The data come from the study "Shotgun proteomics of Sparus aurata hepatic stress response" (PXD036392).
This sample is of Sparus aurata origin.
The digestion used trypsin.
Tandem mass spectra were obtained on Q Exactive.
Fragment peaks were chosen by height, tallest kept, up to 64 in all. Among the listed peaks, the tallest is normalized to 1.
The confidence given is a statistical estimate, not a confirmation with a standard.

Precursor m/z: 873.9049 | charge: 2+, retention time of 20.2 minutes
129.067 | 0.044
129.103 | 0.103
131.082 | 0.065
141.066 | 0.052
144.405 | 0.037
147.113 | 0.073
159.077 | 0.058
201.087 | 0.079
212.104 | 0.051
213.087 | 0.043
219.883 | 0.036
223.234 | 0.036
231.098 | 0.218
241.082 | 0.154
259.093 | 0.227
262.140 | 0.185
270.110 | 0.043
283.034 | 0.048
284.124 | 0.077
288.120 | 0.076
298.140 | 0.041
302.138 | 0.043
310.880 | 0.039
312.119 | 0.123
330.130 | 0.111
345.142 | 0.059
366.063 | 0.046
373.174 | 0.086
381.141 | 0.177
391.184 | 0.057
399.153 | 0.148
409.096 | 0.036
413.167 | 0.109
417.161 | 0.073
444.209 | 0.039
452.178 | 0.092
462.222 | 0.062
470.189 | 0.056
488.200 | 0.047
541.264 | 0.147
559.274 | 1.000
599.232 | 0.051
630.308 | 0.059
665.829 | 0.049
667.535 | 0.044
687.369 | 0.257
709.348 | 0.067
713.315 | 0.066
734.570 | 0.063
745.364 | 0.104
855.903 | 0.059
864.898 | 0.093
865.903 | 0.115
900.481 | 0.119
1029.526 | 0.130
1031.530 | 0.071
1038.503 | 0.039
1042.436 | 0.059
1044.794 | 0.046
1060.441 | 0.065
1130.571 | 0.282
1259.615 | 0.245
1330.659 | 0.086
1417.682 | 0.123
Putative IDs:
* EEASAETENVKPAEDK (confidence 99%)
Modifications: none
Theoretical neutral mass: 1745.7956 Da
Cleavages seen: 13 of 15
Taxon: Sparus aurata
Fragment matches: {"129.103": "y1-H2O", "131.082": "int(AS-CO)", "141.066": "int(AS-H2O)", "147.113": "y1", "159.077": "int(AS)", "201.087": "int(EA)", "231.098": "a2", "241.082": "b2-H2O", "259.093": "b2", "262.140": "y2", "270.110": "int(EAS-H2O)", "288.120": "int(EAS)", "298.140": "int(PAE)", "302.138": "a3", "312.119": "b3-H2O", "330.130": "b3", "345.142": "int(TEN)", "373.174": "y3-H2O", "391.184": "y3", "399.153": "b4-H2O", "413.167": "int(PAED)", "417.161": "b4", "444.209": "y4-H2O", "462.222": "y4", "470.189": "b5-H2O", "488.200": "b5", "541.264": "y5-H2O", "559.274": "y5", "599.232": "b6-H2O", "630.308": "y11²⁺", "665.829": "y12²⁺", "687.369": "y6", "709.348": "y13²⁺", "864.898": "precursor-H2O²⁺", "900.481": "y8", "1029.526": "y9", "1042.436": "b10-H2O", "1060.441": "b10", "1130.571": "y10", "1259.615": "y11", "1330.659": "y12", "1417.682": "y13"}